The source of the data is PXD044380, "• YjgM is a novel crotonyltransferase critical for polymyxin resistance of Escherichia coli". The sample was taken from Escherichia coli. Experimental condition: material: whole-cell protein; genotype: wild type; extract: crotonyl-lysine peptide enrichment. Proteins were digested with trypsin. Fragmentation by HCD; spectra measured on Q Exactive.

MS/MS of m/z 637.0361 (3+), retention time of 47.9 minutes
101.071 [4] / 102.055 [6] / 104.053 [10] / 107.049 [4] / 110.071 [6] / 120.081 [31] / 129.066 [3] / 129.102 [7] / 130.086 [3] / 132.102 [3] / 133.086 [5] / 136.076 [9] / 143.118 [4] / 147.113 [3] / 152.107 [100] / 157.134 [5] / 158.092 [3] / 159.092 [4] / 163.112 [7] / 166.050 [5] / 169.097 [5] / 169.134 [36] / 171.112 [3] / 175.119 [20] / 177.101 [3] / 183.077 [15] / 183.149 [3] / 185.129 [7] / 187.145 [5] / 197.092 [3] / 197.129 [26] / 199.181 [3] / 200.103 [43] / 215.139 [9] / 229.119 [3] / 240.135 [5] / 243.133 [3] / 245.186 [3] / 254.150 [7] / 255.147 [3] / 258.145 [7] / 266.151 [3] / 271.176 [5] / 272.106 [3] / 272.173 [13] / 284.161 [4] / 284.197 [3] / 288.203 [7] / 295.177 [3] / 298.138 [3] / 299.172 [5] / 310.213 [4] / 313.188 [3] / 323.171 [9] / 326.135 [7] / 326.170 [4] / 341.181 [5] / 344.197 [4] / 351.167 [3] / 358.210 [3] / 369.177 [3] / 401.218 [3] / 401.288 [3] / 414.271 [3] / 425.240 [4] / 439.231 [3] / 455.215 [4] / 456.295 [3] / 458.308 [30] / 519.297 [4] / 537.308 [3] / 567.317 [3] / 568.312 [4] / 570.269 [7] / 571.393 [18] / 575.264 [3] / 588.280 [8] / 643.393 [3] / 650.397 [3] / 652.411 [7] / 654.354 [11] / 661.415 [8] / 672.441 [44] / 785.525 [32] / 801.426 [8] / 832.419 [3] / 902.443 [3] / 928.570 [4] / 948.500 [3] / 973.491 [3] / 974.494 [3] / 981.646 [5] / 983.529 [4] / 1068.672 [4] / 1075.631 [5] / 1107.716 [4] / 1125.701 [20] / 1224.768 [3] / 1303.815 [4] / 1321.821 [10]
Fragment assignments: y1 (175.12), y2 (288.20), y3 (401.29), y4 (458.31), y5 (571.39), y6 (672.44), y7 (785.53), y8 (981.65), y9 (1068.67), y10 (1125.70), y11 (1224.77), y12 (1321.82), y12 2+ (661.42), b2 (200.10), b3 (299.17), b6 (588.28), y1-NH3 (158.09), y12-H2O (1303.82), y12-H2O 2+ (652.41), b2-NH3 (183.08), b5-H2O (439.23), b6-H2O (570.27), a3 (271.18), int VGT-H2O (240.14), int PVG (254.15), int VGT (258.15), int LGL (284.20), int GSK[Crotonyl]-H2O (323.17), int GSK[Crotonyl] (341.18), immonium Q (101.07), immonium M (104.05)
Matches: {"AQVGTMPVGSK[Crotonyl]LTLGLLR": "near certain"}
Calculated mass: 1908.0867 Da; Share of listed intensity explained: 43%; Bonds covered: 14 of 17; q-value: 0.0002; Source protein: Periplasmic serine endoprotease DegP (degP, P0C0V1); Species: Escherichia coli; Order not shown by the fragments: A1-Q2, G4-M6